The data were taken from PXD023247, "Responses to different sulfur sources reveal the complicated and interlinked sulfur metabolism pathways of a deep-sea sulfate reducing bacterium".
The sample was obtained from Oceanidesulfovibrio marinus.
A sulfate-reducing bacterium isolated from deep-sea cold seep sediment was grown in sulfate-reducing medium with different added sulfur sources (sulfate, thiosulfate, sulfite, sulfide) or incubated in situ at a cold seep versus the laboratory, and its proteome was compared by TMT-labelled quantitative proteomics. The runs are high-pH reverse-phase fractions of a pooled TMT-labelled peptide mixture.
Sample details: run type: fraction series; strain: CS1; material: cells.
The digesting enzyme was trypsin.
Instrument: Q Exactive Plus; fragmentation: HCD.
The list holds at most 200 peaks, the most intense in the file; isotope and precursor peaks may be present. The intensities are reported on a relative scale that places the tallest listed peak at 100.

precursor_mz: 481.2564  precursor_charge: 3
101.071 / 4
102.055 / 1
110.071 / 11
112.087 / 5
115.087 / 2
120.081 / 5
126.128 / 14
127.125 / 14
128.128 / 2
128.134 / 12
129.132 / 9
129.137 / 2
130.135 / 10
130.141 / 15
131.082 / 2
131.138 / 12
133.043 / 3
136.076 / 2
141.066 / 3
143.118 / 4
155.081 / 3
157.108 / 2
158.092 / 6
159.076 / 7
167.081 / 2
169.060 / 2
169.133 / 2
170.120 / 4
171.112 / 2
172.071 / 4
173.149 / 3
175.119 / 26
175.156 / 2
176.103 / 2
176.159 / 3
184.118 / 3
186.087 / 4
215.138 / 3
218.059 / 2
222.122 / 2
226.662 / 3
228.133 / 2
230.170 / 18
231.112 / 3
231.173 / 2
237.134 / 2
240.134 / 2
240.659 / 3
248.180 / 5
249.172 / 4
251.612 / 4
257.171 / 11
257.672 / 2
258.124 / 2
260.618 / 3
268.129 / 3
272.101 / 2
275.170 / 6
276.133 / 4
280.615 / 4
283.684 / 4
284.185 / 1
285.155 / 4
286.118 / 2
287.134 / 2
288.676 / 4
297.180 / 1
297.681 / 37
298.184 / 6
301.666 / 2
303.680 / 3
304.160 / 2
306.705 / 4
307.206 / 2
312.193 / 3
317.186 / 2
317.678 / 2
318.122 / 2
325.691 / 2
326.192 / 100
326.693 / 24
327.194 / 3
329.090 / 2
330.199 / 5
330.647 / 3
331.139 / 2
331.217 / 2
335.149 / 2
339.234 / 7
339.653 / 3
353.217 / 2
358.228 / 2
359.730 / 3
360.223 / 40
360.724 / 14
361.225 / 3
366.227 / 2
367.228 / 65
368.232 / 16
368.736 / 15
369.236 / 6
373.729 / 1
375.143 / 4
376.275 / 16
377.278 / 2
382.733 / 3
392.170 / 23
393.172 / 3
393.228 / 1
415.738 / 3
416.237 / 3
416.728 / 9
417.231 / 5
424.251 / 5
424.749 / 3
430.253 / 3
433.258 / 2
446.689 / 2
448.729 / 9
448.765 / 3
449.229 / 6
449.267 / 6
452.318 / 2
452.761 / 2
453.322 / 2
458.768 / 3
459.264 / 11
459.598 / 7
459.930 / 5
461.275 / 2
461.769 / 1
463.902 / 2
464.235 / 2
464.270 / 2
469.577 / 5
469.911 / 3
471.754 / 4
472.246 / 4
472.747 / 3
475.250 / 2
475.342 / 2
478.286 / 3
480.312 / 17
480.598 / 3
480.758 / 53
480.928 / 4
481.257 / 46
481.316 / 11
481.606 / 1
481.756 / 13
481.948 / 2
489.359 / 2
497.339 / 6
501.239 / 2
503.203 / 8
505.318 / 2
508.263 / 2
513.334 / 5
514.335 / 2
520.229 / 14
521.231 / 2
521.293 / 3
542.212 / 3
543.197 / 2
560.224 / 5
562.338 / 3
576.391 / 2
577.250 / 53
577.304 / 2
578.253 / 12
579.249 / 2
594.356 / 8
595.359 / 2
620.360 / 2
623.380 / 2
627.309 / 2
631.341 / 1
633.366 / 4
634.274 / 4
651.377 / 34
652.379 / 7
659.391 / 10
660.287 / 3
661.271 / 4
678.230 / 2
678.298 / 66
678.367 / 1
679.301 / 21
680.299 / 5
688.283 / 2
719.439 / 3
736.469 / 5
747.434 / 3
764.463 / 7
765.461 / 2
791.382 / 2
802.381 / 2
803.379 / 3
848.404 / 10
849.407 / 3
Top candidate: (+229.16)-HINGLTGQGC(+57.02)R, 99%
PTMs: a TMT 6/10/11-plex tag on the N-terminus and carbamidomethylation on C10; Theoretical neutral mass: 1440.7459 Da; Error: +1.0 ppm; Bonds covered: 10 of 10; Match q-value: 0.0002
Labelled peaks: 175.119 y1, 335.149 y2, 392.170 y3, 520.229 y4, 260.618 y4 2+, 577.250 y5, 678.298 y6, 339.653 y6 2+, 791.382 y7, 848.404 y8, 367.228 b1, 184.118 b1 2+, 240.659 b2 2+, 594.356 b3, 297.681 b3 2+, 651.377 b4, 326.192 b4 2+, 764.463 b5, 382.733 b5 2+, 433.258 b6 2+, 461.769 b7 2+, 157.108 y1-H2O, 158.092 y1-NH3, 318.122 y2-NH3, 375.143 y3-NH3, 503.203 y4-NH3, 560.224 y5-NH3, 280.615 y5-NH3 2+, 660.287 y6-H2O, 661.271 y6-NH3, 330.647 y6-H2O 2+, 331.139 y6-NH3 2+, 288.676 b3-H2O 2+, 633.366 b4-H2O, 317.186 b4-H2O 2+, 317.678 b4-NH3 2+, 747.434 b5-NH3, 373.729 b5-H2O 2+, 424.251 b6-H2O 2+, 452.761 b7-H2O 2+, 339.234 a1, 452.318 a2, 623.380 a4, 736.469 a5, 475.250 precursor-H2O 3+, 481.257 precursor 3+, 131.082 int(TG-CO), 141.066 int(TG-H2O), 143.118 int(GL-CO), 159.076 int(TG), 171.112 int(GL), 172.071 int(NG), 186.087 int(GQ), 215.138 int(LT), 218.059 int(GC(+57.02)), 228.133 int(IN), 285.155 int(ING), 287.134 int(TGQ), 101.071 imm. Q, 110.071 imm. H, 112.087 imm. R-NH3, 133.043 imm. C(cam), 230.170 whole tag, 126.128 tag reporter, 127.125 tag reporter, 128.128 tag reporter, 128.134 tag reporter, 129.132 tag reporter, 129.137 tag reporter, 130.135 tag reporter, 130.141 tag reporter, 131.138 tag reporter, 231.173 whole tag M+1, 298.184 b3 2+ M+1, 326.693 b4 2+ M+1, 327.194 b4 2+ M+2, 368.232 b1 M+1, 369.236 b1 M+2, 393.172 y3 M+1, 424.749 b6-H2O 2+ M+1, 521.231 y4 M+1, 578.253 y5 M+1, 595.359 b3 M+1, 652.379 b4 M+1, 679.301 y6 M+1, 680.299 y6 M+2, 765.461 b5 M+1, 849.407 y8 M+1